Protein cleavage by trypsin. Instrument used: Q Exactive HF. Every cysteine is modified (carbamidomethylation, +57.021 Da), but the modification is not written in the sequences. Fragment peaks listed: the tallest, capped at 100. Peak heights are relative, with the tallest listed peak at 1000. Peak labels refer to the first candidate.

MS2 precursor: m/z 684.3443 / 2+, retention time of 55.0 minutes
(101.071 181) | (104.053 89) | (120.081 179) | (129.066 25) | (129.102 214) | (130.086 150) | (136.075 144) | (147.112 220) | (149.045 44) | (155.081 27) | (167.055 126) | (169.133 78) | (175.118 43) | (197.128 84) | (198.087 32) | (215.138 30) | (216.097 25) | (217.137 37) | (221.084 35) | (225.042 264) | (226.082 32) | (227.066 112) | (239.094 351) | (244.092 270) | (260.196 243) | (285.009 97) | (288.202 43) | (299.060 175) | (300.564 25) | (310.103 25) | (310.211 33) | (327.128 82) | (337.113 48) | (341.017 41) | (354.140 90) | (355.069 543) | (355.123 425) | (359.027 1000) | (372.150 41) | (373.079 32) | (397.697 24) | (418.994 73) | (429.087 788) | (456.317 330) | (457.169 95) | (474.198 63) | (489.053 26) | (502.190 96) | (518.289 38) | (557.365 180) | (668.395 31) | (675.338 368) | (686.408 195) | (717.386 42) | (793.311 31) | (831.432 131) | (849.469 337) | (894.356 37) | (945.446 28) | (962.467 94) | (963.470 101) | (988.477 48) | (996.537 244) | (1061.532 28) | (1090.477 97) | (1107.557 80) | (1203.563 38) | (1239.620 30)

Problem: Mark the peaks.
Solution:
147.112: y(1) +K
260.196: y(2) +I
456.317: y(4) +PV
557.365: y(5) +T
686.408: y(6) +E
849.469: y(7) +Y
996.537: y(8) +F
1239.620: y(10) +N[Deamidated]Q
244.092: b(2) +QN[Deamidated]
372.150: b(3) +Q
129.102: y(1)-H2O
130.086: y(1)-NH3
668.395: y(6)-H2O
226.082: b(2)-H2O
227.066: b(2)-NH3
354.140: b(3)-H2O
355.123: b(3)-NH3
502.190: b(4)-NH3
793.311: b(6)-H2O
894.356: b(7)-H2O
1090.477: b(9)-H2O
1203.563: b(10)-H2O
101.071: a(1)
216.097: a(2)
675.338: p-H2O++
169.133: int. PV-CO
197.128: int. PV
310.211: int. PVI
120.081: F immonium
136.075: Y immonium

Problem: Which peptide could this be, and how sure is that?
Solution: QN[Deamidated]QFYETPVIK
Confidence in the match: 0.99

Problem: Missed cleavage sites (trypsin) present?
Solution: Zero.

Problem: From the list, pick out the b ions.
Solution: b2 and b3.

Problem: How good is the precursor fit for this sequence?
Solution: Computed m/z 684.3457, giving -2.1 ppm error.